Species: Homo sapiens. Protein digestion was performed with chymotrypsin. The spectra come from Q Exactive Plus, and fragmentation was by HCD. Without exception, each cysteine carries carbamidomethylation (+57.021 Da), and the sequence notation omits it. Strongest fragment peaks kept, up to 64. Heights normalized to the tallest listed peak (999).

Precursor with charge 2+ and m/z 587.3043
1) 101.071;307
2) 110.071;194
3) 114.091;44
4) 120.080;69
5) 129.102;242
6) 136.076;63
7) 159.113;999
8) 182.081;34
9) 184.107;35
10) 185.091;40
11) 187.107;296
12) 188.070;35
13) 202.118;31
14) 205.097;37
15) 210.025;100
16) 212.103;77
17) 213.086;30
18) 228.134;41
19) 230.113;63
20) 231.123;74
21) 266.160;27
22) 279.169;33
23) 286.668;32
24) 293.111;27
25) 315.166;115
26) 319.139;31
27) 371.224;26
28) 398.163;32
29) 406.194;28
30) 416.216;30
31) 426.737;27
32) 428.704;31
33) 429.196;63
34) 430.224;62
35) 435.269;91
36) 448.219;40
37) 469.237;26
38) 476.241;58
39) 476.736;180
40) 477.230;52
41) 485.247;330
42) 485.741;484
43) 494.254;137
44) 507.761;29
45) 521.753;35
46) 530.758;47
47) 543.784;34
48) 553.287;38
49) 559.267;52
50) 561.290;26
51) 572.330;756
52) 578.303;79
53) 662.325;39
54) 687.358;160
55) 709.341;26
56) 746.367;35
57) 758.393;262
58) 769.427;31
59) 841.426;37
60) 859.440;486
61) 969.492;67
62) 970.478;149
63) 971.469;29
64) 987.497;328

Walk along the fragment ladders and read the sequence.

For the precursor at m/z 587.3043 in charge state 2+, the neutral mass is 1172.594 Da.

Reading from the C-terminal end, the y series starts at water plus a proton (19.018):
y2 279.169: +260.151 = a gap, perhaps F + L/I
y3 435.269: +156.100 = R
y4 572.330: +137.061 = H
y5 687.358: +115.028 = D
y6 758.393: +71.035 = A
y7 859.440: +101.047 = T
y8 987.497: +128.057 = Q
What remains between the final y ion and the whole peptide (MH+)? 186.10 = a gap, perhaps S + V

b-ion ladder, read starting at the N-terminus, from a single proton (1.007):
b2 187.107: +186.100 = a gap, perhaps S + V
b3 315.166: +128.059 = Q
b4 416.216: +101.050 = T

Reading, N- to C-terminus: <186.100>QTADHR<260.151> (unresolved stretches are given as masses).

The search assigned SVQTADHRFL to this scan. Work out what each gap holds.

The gap of 186.100 is SV, calculated 186.100.
The gap of 260.151 is FL, calculated 260.152.
The peptide's calculated mass is 1172.594 Da.

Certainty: high
Fragment assignments:
m/z 279.169: y(2)
m/z 435.269: y(3)
m/z 572.330: y(4)
m/z 687.358: y(5)
m/z 758.393: y(6)
m/z 859.440: y(7)
m/z 430.224: y(7)++
m/z 987.497: y(8)
m/z 494.254: y(8)++
m/z 543.784: y(9)++
m/z 187.107: b(2)
m/z 315.166: b(3)
m/z 416.216: b(4)
m/z 448.219: b(8)++
m/z 521.753: b(9)++
m/z 114.091: y(1)-H2O
m/z 841.426: y(7)-H2O
m/z 969.492: y(8)-H2O
m/z 970.478: y(8)-NH3
m/z 485.247: y(8)-H2O++
m/z 485.741: y(8)-NH3++
m/z 469.237: b(5)-H2O
m/z 159.113: a(2)
m/z 578.303: precursor-H2O++
m/z 202.118: QT-CO internal
m/z 212.103: QT-H2O internal
m/z 228.134: VQ internal
m/z 230.113: QT internal
m/z 101.071: immonium Q
m/z 110.071: immonium H
m/z 120.080: immonium F